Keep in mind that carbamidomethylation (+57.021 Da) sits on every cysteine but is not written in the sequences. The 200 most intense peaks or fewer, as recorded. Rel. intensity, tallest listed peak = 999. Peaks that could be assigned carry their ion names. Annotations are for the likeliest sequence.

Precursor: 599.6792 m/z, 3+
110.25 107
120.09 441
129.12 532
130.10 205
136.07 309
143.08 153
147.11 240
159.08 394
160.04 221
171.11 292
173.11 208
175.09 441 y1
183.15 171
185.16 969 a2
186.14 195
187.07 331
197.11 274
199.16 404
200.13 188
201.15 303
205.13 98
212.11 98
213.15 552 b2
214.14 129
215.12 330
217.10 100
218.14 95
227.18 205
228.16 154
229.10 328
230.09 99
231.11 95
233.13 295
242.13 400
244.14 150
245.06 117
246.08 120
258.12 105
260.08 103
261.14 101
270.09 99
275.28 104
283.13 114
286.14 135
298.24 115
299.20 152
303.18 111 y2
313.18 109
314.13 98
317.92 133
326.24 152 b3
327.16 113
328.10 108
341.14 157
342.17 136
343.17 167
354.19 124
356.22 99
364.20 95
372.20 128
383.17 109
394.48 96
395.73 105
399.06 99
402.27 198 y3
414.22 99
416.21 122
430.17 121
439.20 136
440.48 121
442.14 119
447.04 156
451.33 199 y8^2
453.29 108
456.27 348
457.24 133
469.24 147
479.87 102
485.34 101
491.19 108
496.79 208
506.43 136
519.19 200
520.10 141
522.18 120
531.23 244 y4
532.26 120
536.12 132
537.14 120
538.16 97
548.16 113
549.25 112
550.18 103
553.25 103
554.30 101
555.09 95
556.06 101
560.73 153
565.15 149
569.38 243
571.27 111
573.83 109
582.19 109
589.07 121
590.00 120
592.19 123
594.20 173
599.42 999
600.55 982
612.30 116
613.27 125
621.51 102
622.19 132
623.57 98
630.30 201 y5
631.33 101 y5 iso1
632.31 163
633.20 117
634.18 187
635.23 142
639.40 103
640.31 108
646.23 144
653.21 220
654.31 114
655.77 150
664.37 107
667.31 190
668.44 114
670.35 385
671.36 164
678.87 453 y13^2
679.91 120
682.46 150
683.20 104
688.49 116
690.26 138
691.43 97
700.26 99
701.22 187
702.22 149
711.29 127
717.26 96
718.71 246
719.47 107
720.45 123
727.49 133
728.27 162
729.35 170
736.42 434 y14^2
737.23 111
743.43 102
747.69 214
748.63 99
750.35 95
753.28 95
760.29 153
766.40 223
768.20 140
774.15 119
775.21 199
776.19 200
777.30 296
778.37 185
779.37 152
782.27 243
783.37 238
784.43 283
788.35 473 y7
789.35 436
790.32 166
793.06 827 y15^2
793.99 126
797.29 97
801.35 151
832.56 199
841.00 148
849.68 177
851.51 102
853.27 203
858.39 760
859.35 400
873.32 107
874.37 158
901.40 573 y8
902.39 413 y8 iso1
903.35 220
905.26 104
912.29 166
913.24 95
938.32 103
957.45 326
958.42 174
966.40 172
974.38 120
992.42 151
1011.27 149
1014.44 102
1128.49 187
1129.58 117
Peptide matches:
  VLLDNNGGILSAVEVKR - almost certain
Chemical formula: C78H137N23O25
Share of listed intensity explained: 17%
Cleavages seen: 10 of 16
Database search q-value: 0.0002
Source protein: PNUTSDm protein (PNUTS, Q70HU3)

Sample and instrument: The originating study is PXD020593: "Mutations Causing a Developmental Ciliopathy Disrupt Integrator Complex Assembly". Organisms in this study: Drosophila melanogaster and Homo sapiens. Nuclear extracts, anti-FLAG agarose immunoprecipitation, S-Trap digestion with trypsin; nanoLC-MS/MS on C18 PepMap column, Orbitrap Fusion, positive mode top-speed DDA with ion-trap CID MS/MS, label free. The proteins underwent trypsin digestion. Instrument for these spectra: Orbitrap Fusion. Low-resolution MS/MS; allow 0.5 m/z on fragment masses.